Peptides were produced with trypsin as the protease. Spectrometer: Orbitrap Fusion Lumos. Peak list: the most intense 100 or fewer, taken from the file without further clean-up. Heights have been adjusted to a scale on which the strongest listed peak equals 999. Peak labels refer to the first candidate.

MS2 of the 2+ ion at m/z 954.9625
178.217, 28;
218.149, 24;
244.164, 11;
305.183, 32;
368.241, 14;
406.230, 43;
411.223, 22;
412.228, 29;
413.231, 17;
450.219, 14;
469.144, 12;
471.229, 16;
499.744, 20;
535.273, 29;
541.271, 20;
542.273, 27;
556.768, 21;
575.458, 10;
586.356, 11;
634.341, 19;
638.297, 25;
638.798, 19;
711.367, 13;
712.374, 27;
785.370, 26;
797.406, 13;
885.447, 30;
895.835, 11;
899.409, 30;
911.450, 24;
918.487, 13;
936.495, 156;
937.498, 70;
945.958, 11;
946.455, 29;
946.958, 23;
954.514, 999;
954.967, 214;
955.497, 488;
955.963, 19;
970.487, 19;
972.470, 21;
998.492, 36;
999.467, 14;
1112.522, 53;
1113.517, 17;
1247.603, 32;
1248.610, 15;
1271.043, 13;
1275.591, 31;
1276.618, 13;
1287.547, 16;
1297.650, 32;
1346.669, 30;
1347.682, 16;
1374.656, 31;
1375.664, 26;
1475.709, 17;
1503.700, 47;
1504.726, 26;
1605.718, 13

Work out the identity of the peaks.
954.97 precursor(2+), 1112.52 b9, 1503.70 b12, 406.23 y4, 305.18 y3, 1275.59 b10, 1374.66 b11, 899.41 b7, 1346.67 a11, 535.27 y5, 946.46 precursor-17(2+), 785.37 b6, 1375.66 b11 isotope, 638.30 b10(2+), 218.15 y2, 911.45 y8, 946.96 precursor-17(2+) isotope, 556.77 b9(2+), 499.74 b8(2+), 634.34 y6, 638.80 b10(2+) isotope, 1113.52 b9 isotope, 1475.71 a12, 471.23 b4, 1347.68 a11 isotope, 797.41 y7, 945.96 precursor-18(2+)

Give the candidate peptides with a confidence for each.
NRAEQWNVNYVETSAK
Probability: 99%
Alternatives: nothing close

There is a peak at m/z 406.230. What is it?
It is y4 at m/z 406.230: the last 4 residues (TSAK), charge 1+.

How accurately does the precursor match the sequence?
Using the theoretical m/z of 954.9636, one obtains an error of -1.1 ppm.

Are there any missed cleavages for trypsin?
Cleavage did not occur after R2; the total is 1.